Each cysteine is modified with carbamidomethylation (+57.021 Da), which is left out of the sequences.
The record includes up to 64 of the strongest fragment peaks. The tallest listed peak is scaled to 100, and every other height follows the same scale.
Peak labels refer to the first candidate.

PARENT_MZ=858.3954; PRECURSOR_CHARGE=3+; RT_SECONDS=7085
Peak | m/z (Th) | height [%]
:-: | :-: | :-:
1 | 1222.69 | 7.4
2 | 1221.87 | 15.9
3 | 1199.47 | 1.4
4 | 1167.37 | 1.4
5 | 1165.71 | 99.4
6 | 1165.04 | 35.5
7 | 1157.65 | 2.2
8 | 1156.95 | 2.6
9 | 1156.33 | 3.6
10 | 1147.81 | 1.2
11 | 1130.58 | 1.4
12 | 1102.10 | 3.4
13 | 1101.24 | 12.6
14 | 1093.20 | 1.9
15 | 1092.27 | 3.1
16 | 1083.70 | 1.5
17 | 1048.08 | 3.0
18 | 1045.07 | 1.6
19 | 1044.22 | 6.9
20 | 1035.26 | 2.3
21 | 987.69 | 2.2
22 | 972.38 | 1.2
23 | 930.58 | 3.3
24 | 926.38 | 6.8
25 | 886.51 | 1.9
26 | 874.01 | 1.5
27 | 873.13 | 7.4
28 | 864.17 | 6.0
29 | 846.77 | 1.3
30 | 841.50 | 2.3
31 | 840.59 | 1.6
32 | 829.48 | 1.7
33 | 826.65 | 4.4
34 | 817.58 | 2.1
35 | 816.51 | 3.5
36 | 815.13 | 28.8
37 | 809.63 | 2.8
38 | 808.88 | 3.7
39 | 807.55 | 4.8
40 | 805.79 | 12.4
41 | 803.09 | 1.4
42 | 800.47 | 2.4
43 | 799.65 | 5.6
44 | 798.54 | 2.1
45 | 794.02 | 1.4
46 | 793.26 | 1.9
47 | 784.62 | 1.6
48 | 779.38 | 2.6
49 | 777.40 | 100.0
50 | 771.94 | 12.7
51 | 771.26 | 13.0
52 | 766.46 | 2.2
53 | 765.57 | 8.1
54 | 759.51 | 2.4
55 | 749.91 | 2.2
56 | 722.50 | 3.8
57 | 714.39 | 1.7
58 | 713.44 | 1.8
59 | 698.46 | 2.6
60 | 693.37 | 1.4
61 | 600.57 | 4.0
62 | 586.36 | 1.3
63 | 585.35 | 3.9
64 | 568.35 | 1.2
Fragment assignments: 722.50 b12^2 | 765.57 b13^2 +S | 816.51 b14^2 +T | 1101.24 b19^2 | 1165.04 b20^2 +K | 777.40 b20^3 | 1221.87 b21^2 +I | 771.26 b20-18^3 | 815.13 b21^3 or a7
Call: HTMDDNEENLDESTIDNLNKIL
Probability: 99%
Could also be: none found
Modified residues: none | Molecular formula: C105H169N29O44S | Calculated mass: 2572.1599 Da | Share of listed intensity explained: 45% | Taxon: Homo sapiens

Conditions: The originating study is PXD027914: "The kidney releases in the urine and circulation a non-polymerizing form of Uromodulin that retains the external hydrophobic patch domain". The biological source of the sample is Homo sapiens. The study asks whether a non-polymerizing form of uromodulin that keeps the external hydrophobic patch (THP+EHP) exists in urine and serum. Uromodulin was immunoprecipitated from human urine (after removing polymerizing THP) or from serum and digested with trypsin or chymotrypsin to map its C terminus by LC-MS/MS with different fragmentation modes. Sample details: method: Orbitrap Fusion Lumos, chymotrypsin digest, CID. Proteins were proteolysed with chymotrypsin. Which fragmentation method? CID. The fragment scans are low resolution (about ±0.5 m/z).